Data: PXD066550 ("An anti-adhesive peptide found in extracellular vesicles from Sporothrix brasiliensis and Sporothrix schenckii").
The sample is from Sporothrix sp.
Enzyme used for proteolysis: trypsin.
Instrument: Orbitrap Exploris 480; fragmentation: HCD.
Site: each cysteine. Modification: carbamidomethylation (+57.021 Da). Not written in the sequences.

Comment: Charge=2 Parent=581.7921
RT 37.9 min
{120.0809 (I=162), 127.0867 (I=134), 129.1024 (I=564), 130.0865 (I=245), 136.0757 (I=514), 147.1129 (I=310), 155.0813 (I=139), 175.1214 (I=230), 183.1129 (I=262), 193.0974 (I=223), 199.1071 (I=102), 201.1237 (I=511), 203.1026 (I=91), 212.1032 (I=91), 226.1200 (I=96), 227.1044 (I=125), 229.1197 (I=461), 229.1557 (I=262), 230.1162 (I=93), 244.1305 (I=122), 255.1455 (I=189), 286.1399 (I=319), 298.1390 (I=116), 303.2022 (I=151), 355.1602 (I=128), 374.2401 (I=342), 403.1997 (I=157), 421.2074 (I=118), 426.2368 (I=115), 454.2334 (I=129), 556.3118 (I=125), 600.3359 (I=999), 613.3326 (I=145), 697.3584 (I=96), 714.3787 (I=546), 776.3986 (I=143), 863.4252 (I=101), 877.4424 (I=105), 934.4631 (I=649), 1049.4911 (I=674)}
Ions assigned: [(147.1129, "y1 +K"), (303.2022, "y3 +GV"), (374.2401, "y4 +A"), (600.3359, "y6 +PE"), (714.3787, "y7 +N"), (877.4424, "y8 +Y"), (934.4631, "y9 +G"), (1049.4911, "y10 +D"), (229.1197, "b2 +ID"), (286.1399, "b3 +G"), (129.1024, "y1-H2O"), (130.0865, "y1-NH3"), (229.1557, "y2-NH3"), (697.3584, "y7-NH3"), (201.1237, "a2"), (199.1071, "PE-CO internal"), (212.1032, "NP internal"), (227.1044, "PE internal"), (298.1390, "PEA internal"), (355.1602, "PEAG internal"), (454.2334, "PEAGV internal"), (136.0757, "Y immonium")]
Call: IDGYNPEAGVK
Certainty: 99%
Molecular formula: C51H79N13O18
Bond coverage: 8 of 10
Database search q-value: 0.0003
Observed mass: 1161.570 Da